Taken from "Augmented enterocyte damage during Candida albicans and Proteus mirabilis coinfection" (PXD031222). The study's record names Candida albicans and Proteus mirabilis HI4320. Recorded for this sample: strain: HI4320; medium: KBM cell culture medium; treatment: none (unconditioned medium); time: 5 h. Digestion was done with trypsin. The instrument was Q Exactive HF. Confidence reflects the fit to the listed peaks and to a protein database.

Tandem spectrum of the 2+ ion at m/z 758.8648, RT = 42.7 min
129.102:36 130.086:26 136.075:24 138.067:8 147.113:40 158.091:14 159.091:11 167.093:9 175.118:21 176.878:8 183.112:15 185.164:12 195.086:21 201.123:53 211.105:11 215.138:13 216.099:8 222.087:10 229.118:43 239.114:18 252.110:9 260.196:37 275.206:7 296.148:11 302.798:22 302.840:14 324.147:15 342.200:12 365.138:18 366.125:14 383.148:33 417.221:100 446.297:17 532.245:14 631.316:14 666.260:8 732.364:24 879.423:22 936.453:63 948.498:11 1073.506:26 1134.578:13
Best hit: MNHWNTSAESVLK
Assignment confidence: fairly high, 90%
Modifications: none
Molecular formula: C65H101N19O21S
Theoretical neutral mass: 1515.7140 Da
Intensity explained: 28%
Backbone bonds with an ion: 5 of 12
From protein: 2-dehydro-3-deoxy-phosphogluconate aldolase (eda, B4EYS5)
Organism: Proteus mirabilis
Stretches of unproven order: M1-H3, N5-E9, S10-V11
Interpreted peaks:
| m/z | ion |
|---|---|
| 129.102 | y1-H2O |
| 130.086 | y1-NH3 |
| 147.113 | y1 |
| 159.091 | immonium W |
| 260.196 | y2 |
| 365.138 | b3-H2O |
| 366.125 | b3-NH3 |
| 383.148 | b3 |
| 446.297 | y4 |
| 948.498 | y9 |
| 1134.578 | y10 |
Looks chimeric with: EVLTHGFTVDGQGR, 2+, precursor 758.38. Ions: y1 175.118, b2 229.118, b3 342.200, y4 417.221, y5 532.245, y6 631.316, y7 732.364, y9 936.453, y10 1073.506